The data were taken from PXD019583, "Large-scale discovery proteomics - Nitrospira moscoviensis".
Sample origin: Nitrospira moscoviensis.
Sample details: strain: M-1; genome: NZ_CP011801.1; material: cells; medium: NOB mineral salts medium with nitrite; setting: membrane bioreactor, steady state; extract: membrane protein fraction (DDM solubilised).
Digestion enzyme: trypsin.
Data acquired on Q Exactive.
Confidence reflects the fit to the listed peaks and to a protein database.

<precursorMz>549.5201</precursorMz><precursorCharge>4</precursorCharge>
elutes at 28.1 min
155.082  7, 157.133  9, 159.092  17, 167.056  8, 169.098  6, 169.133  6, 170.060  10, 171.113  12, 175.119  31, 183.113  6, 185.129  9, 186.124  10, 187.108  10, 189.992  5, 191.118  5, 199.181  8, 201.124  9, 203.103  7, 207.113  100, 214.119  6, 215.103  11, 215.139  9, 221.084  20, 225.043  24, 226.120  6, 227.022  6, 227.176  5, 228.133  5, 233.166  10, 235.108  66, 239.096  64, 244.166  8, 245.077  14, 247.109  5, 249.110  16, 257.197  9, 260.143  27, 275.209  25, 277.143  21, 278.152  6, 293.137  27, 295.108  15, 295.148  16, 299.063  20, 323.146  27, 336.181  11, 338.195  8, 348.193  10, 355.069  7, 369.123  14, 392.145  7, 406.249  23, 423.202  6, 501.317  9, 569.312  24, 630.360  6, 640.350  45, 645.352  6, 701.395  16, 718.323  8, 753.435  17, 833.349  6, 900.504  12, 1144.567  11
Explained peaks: [(275.209, "y2 +KK"), (406.249, "y3 +M"), (569.312, "y4 +Y"), (640.350, "y5 +A"), (214.119, "y5+++"), (753.435, "y6 +L"), (900.504, "y7 +F"), (1144.567, "y9 +DE"), (235.108, "b2 +YA"), (257.197, "y2-H2O"), (207.113, "a2"), (348.193, "int LAY"), (392.145, "int DEF")]
Shortlist:
1. YAVDNKM(ox)NVDEFLAYMKK, probable, 90%
Mods: oxidation on M7 | Molecular formula: C98H151N23O30S2 | Theoretical neutral mass: 2194.0439 Da | Precursor mass error: +3.4 ppm | Explained intensity: 36% | Cleavages seen: 8 of 17 | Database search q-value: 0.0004 | Protein match: ATP citrate lyase, alpha subunit (aclA, A0A0K2G940) | Protein's organism: Nitrospira moscoviensis | Order not fixed by the main ion series: Y1-A2, V3-V9, D10-E11